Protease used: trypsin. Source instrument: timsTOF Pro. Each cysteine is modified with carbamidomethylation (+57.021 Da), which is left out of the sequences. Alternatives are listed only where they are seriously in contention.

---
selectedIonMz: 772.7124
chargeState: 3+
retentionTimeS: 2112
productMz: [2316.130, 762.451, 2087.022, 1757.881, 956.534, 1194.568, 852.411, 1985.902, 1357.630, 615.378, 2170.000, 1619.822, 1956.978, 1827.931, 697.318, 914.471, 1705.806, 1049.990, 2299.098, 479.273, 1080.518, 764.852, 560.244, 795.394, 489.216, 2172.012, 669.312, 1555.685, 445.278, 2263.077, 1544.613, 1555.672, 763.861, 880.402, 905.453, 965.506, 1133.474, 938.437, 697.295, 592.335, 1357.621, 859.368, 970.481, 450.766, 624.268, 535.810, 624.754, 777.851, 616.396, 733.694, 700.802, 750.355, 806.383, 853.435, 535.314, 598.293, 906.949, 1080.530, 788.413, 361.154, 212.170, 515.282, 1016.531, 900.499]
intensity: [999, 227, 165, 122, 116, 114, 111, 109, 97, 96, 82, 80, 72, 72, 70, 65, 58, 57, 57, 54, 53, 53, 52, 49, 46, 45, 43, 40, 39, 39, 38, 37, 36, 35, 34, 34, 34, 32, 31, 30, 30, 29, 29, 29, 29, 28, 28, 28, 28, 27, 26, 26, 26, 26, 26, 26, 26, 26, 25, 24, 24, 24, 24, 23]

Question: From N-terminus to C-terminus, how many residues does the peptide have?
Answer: Number of residues: 21.

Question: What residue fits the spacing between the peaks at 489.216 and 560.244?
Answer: The step is 71.028; alanine (A) has residue mass 71.037 and matches it.

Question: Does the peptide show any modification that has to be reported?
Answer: No modifications to list.

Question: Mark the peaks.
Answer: 445.278 y4; 615.378 y6 +GL; 762.451 y7 +F; 956.534 y9 +GH; 535.314 y10^2 +I; 592.335 y11^2 +N; 1619.822 y15; 1827.931 y17 +AH; 914.471 y17^2; 2087.022 y19 +MQ; 361.154 b3 +TQM; 489.216 b4 +Q; 560.244 b5 +A; 697.318 b6 +H; 1133.474 b10; 624.268 b11^2 +N; 777.851 b14^2 +IGH; 1985.902 b18; 1049.990 b19^2 +L; 2170.000 b20 +A; 905.453 y17-18^2; 700.802 b13-17^2; 669.312 a6; 2316.130 parent; 535.810 y10^2 13C

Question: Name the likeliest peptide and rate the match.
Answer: {"TQMQAHYSADNIGHFGLNLAK": "confident, 99%"}
Apparently also in the isolation window: SVYNDLGM(ox)TLADTK, 2+, precursor 772.37. Ions: 795.394 y7; 852.411 y8; 965.506 y9; 1080.530 y10; 1194.568 y11; 1357.630 y12